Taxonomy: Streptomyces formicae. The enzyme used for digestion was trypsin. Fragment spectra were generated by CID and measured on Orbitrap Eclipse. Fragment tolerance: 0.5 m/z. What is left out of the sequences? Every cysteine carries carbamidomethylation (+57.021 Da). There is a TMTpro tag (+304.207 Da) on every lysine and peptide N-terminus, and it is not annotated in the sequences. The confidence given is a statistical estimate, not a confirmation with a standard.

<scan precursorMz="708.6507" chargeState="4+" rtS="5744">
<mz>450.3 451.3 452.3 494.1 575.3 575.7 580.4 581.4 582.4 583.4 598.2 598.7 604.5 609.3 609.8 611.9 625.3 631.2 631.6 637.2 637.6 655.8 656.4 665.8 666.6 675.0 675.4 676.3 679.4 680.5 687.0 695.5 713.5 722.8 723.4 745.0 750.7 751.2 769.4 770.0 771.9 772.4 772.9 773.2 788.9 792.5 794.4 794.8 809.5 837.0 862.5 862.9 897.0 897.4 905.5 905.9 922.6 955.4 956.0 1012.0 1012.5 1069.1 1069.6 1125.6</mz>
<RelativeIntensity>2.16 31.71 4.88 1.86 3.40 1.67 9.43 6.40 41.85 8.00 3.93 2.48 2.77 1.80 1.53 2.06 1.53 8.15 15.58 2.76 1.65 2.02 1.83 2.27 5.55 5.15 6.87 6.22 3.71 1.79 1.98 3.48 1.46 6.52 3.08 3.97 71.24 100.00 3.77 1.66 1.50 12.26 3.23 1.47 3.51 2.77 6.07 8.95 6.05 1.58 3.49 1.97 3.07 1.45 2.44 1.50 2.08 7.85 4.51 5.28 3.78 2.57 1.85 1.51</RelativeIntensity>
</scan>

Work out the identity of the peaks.
582.4 = y2 | 451.3 = y1 | 772.4 = b5-H2O | 583.4 = y2 13C | 675.4 = b4 | 809.5 = y4 | 452.3 = y1 13C | 769.4 = b8++ | 862.5 = b10++ | 695.5 = y3 | 792.5 = y4-NH3 | 1069.1 = b14++ | 905.5 = y5-NH3 | 922.6 = y5 | 611.9 = b6++

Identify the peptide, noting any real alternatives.
ALEGDKEWGESVLNLMK, probability 0.99